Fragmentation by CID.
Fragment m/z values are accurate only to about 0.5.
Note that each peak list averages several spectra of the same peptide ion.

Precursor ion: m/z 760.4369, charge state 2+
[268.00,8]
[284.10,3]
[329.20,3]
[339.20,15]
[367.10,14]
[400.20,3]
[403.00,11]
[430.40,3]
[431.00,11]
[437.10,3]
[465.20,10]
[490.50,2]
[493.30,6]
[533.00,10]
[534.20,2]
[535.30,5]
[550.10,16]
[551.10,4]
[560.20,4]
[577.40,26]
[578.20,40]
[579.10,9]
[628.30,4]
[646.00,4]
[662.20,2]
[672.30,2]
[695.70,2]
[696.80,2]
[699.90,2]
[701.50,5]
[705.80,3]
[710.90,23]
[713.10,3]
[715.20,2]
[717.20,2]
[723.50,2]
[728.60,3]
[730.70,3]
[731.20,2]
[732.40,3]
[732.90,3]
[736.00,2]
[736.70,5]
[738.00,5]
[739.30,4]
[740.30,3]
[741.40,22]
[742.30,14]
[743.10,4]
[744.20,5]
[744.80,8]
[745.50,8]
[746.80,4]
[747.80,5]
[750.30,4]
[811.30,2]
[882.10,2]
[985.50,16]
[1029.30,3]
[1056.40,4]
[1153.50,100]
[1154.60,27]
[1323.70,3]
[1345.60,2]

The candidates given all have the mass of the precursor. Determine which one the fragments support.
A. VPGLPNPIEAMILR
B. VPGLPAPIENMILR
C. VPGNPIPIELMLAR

B - VPGLPAPIENMILR. For the b and y ions, the match counts are 10 for A, 13 for B and 8 for C.

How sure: 0.99
Ions assigned: y10 = 1153.50 | y10 isotope = 1154.60 | y10^2 = 577.40 | y13^2 = 710.90 | y8 = 985.50 | a4 = 339.20 | b4 = 367.10 | b8 = 745.50 | y8^2 = 493.30 | b6 = 535.30 | y5-18 = 628.30 | y9 = 1056.40 | y12 = 1323.70 | b13 = 1345.60